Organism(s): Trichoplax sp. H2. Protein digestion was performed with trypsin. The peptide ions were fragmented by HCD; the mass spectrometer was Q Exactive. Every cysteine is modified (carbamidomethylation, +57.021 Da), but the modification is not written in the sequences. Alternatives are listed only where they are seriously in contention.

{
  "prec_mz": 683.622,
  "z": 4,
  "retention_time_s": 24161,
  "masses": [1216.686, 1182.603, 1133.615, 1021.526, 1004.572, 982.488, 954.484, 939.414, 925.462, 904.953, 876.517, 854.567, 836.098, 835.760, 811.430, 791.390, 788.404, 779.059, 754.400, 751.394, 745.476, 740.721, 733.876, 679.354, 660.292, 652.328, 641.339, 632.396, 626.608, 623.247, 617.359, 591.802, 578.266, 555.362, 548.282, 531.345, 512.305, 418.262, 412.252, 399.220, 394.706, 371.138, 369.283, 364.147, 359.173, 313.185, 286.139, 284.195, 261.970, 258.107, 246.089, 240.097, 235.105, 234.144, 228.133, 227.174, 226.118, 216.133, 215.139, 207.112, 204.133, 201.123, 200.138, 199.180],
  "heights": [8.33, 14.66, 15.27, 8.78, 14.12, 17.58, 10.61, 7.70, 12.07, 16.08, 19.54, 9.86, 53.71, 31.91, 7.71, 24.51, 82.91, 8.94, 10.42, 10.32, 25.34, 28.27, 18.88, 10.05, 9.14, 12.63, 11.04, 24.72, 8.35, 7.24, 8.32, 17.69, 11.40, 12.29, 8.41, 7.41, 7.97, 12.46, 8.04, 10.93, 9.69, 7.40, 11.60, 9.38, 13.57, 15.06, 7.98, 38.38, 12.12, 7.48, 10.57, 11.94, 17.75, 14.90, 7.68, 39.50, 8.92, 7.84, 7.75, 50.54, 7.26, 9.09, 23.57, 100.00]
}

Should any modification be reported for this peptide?
No, none to report.

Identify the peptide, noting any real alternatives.
LLGLDPSKVNIDGGAVSLGHPIGMSGAR
P(correct): 99%

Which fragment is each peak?
a2+: 199.180
internal NI-CO: 200.138
internal SL: 201.123
internal SK: 216.133
b2+: 227.174
internal NI: 228.133
b3+: 284.195
internal GLD: 286.139
internal PSK: 313.185
y8++: 394.706
internal LGLD: 399.220
internal PSKV: 412.252
b5+: 512.305
y11++: 548.282
y6+: 578.266
y12++: 591.802
y13++: 641.339
y21+++: 679.354
y16++: 733.876
y23+++: 740.721
y24+++: 779.059
y8+: 788.404
y17++: 791.390
y26+++: 835.760
y26+++ M+1: 836.098
y19++: 904.953
y9+: 925.462
y20++: 954.484
y10+: 982.488
y12+: 1182.603

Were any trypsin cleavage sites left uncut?
Cleavage was missed after K8, for a total of 1.